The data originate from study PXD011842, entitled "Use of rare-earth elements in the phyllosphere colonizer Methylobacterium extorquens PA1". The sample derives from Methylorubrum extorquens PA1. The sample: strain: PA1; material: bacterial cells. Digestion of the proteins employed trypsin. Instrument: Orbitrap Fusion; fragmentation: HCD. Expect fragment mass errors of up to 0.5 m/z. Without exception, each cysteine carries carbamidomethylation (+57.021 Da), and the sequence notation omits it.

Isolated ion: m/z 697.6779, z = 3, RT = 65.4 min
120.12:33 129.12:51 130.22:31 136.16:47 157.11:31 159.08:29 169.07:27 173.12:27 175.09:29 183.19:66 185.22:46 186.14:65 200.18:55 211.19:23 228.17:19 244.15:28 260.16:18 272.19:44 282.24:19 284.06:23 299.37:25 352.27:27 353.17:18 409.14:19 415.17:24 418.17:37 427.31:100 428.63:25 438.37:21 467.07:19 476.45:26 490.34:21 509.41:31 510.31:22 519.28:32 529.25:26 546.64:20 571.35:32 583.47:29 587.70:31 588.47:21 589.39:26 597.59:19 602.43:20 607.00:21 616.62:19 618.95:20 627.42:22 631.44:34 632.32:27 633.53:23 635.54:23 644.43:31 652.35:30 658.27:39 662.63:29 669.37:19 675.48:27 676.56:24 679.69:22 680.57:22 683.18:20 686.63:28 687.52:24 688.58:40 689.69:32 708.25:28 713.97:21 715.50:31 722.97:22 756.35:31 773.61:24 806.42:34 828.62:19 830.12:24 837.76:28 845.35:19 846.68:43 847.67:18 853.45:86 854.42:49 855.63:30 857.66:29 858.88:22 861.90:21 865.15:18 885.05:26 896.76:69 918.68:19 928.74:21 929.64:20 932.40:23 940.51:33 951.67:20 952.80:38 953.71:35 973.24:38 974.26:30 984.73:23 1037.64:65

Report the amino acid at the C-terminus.
Residue: arginine (R).

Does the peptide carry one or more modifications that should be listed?
None to report.

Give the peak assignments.
120.12 [imm(F)]; 157.11 [y1-H2O]; 175.09 [y1]; 200.18 [b2]; 509.41 [b5]; 652.35 [y5-NH3]; 669.37 [y5]; 756.35 [y6]; 853.45 [y7]; 854.42 [y7 iso1]; 940.51 [y8]; 1037.64 [y9]

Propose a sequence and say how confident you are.
AQPIVQASSGDPSPSAEFFR
Certainty: near certain, 99%

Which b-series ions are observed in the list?
b2 and b5.

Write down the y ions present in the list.
y1, y5, y6, y7, y8 and y9.